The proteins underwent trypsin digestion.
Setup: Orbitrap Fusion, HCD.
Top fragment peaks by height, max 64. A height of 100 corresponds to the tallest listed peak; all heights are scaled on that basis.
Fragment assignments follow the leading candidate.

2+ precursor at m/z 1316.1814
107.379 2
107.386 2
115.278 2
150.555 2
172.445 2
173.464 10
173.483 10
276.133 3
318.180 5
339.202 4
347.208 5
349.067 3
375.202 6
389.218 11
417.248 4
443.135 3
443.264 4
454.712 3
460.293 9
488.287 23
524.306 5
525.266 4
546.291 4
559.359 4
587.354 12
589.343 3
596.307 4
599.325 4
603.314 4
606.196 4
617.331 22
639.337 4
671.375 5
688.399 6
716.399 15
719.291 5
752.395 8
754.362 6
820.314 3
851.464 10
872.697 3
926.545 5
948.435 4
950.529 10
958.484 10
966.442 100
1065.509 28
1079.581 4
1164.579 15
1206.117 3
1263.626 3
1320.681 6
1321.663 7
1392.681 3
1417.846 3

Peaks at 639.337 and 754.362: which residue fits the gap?
With a residue mass of 115.027, aspartate (D) matches the gap of 115.025.

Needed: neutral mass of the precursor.
Taking the proton mass 1.00728 off the m/z and then multiplying by 2 gives 2630.348 Da.

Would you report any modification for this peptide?
The answer is no.

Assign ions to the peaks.
y8 (966.442); y9 (1065.509); b5 (488.287); b7 (716.399); y10 (1164.579); b6 (587.354); internal-AGFL (389.218); y18 2+ (958.484); a5 (460.293); y6 (754.362); a7 (688.399); b4 (375.202); internal-GFL (318.180); internal-PDDDYL (719.291); a4 (347.208); y4 (524.306); internal-PIQGE (525.266); internal-PIQGEA (596.307); internal-PIQ (339.202); y8-H2O (948.435); internal-GFLV (417.248); y5 (639.337); a6 (559.359); internal-AGF (276.133)

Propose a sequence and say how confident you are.
  VAGFLVEPIQGEAGVVVPDDDYLTK (prob. 99%)

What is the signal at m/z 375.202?
You are looking at b4 at m/z 375.202, which corresponds to the first 4 residues (VAGF), charge 1+.